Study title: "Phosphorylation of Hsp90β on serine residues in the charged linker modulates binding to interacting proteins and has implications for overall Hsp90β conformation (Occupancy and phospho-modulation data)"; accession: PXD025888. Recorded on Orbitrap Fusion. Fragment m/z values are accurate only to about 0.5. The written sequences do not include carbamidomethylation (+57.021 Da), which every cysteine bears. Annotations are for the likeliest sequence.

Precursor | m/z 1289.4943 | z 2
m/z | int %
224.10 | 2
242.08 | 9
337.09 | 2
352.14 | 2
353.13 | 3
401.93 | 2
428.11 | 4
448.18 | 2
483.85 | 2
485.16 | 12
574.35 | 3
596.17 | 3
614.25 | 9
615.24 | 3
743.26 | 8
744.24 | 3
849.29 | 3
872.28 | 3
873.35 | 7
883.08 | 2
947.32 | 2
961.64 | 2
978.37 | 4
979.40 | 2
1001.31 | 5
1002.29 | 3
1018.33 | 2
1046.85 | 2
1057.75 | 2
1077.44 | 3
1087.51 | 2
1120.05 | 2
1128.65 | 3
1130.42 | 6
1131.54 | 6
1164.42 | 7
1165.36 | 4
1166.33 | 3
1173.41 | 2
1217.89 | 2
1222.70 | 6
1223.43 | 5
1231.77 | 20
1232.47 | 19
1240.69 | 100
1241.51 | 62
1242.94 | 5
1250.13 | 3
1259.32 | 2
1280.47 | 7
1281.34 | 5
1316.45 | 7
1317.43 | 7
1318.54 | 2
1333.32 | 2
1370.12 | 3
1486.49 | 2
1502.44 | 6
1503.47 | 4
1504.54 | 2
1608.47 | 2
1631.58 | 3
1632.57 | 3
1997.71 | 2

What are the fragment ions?
242.08 y2 +SK(+8), 428.11 y4 +GE, 485.16 y5 +G, 614.25 y6 +E, 743.26 y7 +E, 872.28 y8 +E, 1001.31 y9 +E, 1130.42 y10 +E, 1259.32 y11 +E, 1316.45 y12 +G, 1502.44 y14 +GE, 1631.58 y15 +E, 337.09 b3 +K(+8)AE, 947.32 b8, 224.10 y2-H2O, 353.13 y3-H2O, 596.17 y6-H2O, 448.18 b4-NH3, 849.29 b8-H3PO4, 978.37 b9-H3PO4, 1164.42 b11-H3PO4, 1608.47 b15-H3PO4, 1120.05 b21-H3PO4 2+, 1240.69 precursor-H3PO4 2+, 1280.47 precursor-H2O 2+, 615.24 y6 13C, 744.24 y7 13C, 979.40 b9-H3PO4 13C, 1002.29 y9 13C, 1165.36 b11-H3PO4 13C, 1317.43 y12 13C, 1503.47 y14 13C, 1632.57 y15 13C

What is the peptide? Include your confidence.
K(+8)AEQGS(ph)EEEGEGEEEEEEGGESK(+8)
ID confidence: 0.99

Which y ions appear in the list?
y2, y4, y5, y6, y7, y8, y9, y10, y11, y12, y14 and y15.

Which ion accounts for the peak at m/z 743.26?
m/z 743.26 corresponds to y7, i.e. the last 7 residues (EEGGESK), charge 1+.